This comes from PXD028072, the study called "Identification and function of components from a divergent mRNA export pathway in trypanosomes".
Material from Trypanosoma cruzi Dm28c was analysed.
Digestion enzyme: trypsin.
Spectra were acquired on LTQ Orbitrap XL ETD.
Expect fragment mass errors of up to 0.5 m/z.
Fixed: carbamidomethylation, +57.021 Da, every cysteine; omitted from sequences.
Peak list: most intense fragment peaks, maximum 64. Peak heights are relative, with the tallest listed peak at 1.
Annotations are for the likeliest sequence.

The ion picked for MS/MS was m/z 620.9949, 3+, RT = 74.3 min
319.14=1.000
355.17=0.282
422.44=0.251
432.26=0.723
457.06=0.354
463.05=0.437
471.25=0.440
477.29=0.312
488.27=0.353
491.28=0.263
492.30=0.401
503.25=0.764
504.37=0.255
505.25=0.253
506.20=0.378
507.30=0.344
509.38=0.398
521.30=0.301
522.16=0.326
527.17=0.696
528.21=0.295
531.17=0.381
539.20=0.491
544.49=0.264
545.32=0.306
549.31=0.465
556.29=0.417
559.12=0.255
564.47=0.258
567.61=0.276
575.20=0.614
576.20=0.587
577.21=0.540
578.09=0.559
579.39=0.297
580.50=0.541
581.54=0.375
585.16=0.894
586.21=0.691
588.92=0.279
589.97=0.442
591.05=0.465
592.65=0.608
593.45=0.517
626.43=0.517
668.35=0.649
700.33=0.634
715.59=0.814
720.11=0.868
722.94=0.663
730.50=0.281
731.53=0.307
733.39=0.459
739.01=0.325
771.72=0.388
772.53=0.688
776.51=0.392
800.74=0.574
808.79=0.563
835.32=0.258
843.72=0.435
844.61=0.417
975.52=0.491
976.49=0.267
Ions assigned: y3 = 319.14 | y4 = 432.26 | y5 = 503.25 | y7 = 731.53 | y9 = 975.52 | y9²⁺ = 488.27 | y12²⁺ = 668.35 | b6 = 527.17 | b7 = 626.43 | b14²⁺ = 715.59 | y5+i = 504.37 | b6+i = 528.21 | y9+i = 976.49
Best candidate: SSAPAIVFIDEIDAIGSR
Match confidence: near certain
Mods: none; Precursor error: -0.0 ppm; Matched intensity: 24%; Bonds covered: 7 of 17; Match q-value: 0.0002; Taxon: Trypanosoma cruzi; Precursor neutral mass: 1859.963 Da